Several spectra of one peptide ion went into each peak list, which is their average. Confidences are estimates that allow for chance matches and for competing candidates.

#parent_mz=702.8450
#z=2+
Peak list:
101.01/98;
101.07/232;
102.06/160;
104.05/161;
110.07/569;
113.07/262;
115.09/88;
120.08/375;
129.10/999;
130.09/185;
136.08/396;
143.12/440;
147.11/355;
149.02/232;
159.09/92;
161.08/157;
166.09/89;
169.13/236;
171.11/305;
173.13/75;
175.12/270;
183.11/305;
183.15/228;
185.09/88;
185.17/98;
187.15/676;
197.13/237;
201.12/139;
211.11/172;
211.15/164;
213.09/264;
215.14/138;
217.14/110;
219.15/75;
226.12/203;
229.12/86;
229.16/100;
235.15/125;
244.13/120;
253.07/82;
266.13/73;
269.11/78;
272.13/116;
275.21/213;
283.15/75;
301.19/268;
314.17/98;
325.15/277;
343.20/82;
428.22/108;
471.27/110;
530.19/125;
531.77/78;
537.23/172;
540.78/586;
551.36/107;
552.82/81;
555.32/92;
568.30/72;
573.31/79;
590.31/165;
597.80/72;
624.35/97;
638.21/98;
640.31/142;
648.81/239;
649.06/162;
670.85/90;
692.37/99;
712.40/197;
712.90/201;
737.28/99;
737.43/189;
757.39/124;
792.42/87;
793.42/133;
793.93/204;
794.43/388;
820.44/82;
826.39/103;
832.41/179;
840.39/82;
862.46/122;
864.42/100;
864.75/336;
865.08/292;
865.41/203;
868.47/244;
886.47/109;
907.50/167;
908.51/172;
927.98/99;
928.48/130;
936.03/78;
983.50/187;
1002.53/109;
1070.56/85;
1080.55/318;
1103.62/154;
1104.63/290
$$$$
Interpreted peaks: 147.11 (y1 +K); 275.21 (y2 +K); 551.36 (y4 +YI); 737.43 (y6 +AD); 868.47 (y7 +M); 983.50 (y8 +D); 1080.55 (y9 +P); 540.78 (y9^2); 597.80 (y10^2 +N); 211.11 (b2 +Q(-17.03)V); 325.15 (b3 +N); 537.23 (b5 +PD); 129.10 (y1-18); 130.09 (y1-17); 531.77 (y9-18^2); 183.11 (a2); 530.19 (int. PDMAD); 104.05 (imm M); 136.08 (imm Y)
Peptide candidates:
1. Q(-17.03)VNPDMADYIKK | firm, 99%
Elemental formula: C62H97N15O20S | Share of listed intensity explained: 28% | Cleavages seen: 8 of 11 | Organism: Escherichia coli

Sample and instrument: organism=Escherichia coli. Fragmentation = HCD.